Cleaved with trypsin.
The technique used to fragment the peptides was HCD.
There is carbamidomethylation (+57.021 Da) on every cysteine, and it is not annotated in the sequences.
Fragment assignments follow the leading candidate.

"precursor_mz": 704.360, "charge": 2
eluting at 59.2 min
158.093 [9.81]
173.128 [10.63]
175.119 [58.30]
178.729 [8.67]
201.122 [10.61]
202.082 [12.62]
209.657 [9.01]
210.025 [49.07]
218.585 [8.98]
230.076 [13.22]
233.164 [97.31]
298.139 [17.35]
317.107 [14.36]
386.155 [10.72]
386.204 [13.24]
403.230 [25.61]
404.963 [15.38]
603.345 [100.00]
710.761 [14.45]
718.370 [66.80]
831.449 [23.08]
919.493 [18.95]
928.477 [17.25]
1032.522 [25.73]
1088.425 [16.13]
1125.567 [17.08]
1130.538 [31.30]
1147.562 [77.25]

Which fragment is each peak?
y1 +R: 175.12
y3 +LN(deam): 403.23
y5 +TV: 603.35
y6 +D: 718.37
y7 +L: 831.45
y9 +NS: 1032.52
y10 +D: 1147.56
y1-NH3: 158.09
y3-NH3: 386.20
y10-NH3: 1130.54
a2: 233.16
internal-SL-CO: 173.13
internal-SL: 201.12
internal-NS: 202.08
internal-DN: 230.08
internal-DNS: 317.11

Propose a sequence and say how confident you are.
FLDNSLDTVLN(deam)R (prob. 99%)

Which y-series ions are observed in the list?
y1, y3, y5, y6, y7, y9 and y10.

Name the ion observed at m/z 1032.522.
It is y9 at m/z 1032.522: the last 9 residues (NSLDTVLNR), charge 1+.

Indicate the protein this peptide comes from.
Spartin (SPART, Q8N0X7), residues 253 to 264.